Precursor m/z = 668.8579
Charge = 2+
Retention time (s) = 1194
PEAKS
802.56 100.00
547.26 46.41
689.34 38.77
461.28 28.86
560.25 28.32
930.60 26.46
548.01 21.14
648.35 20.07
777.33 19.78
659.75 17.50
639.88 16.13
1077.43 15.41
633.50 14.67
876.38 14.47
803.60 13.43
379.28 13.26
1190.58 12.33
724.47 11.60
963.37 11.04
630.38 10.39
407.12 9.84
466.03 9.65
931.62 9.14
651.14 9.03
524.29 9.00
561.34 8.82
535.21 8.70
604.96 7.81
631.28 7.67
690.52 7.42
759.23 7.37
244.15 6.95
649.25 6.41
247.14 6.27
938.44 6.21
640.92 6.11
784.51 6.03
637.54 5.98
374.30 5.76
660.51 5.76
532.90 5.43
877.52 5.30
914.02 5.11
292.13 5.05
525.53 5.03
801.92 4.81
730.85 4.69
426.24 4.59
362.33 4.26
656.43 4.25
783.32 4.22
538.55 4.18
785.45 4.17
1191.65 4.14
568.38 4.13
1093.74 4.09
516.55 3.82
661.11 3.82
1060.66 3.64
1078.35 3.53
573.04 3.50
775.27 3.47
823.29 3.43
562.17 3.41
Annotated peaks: 374.30 (y3 +NIK); 461.28 (y4 +S); 560.25 (y5 +V); 689.34 (y6 +E); 802.56 (y7 +L); 930.60 (y8 +K); 466.03 (y8++); 1093.74 (y9 +Y); 547.26 (y9++); 604.96 (y10++ +D); 633.50 (y11++ +G); 244.15 (b3 +AGD); 407.12 (b4 +Y); 535.21 (b5 +K); 648.35 (b6 +L); 777.33 (b7 +E); 876.38 (b8 +V); 963.37 (b9 +S); 1077.43 (b10 +N); 1190.58 (b11 +I); 784.51 (y7-H2O); 630.38 (b6-H2O); 659.75 (prec-H2O++); 561.34 (y5 isotope); 649.25 (b6 isotope); 690.52 (y6 isotope); 803.60 (y7 isotope); 877.52 (b8 isotope); 931.62 (y8 isotope); 1078.35 (b10 isotope)
Rank 1: AGDYKLEVSNIK
Certainty: 99%
Lower-ranked matches: none close
Molecular formula: C59H97N15O20
Theoretical neutral mass: 1335.7034 Da
Error: -1.6 ppm
Backbone bonds with an ion: 11 of 11
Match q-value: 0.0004
From protein: Clostridial hydrophobic W (FXB42_07820, A0A5D0WNU2)
Protein positions: 639-650
Taxon: Acetobacterium wieringae
Neutral mass: 1335.701 Da

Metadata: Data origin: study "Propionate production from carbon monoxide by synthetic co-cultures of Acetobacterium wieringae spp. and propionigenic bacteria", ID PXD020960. Species in the dataset: Acetobacterium wieringae and Anaerotignum neopropionicum DSM 3847. Conditions of this sample: strain: Acetobacterium wieringae strain JM + Anaerotignum neopropionicum DSM 3847; material: cell pellet; treatment: carbon monoxide with 20 mM acetate; medium: basal medium with 1 mM formate, 0.1 g/L yeast extract, 20 mM acetate, CO/N2/CO2 (50:30:20) headspace; time: day 4; extract: SDS lysate, in-gel trypsin digest; fraction: gel slice 2. The digestion used trypsin. Setup: LTQ Orbitrap, CID. Fragment m/z values are accurate only to about 0.5.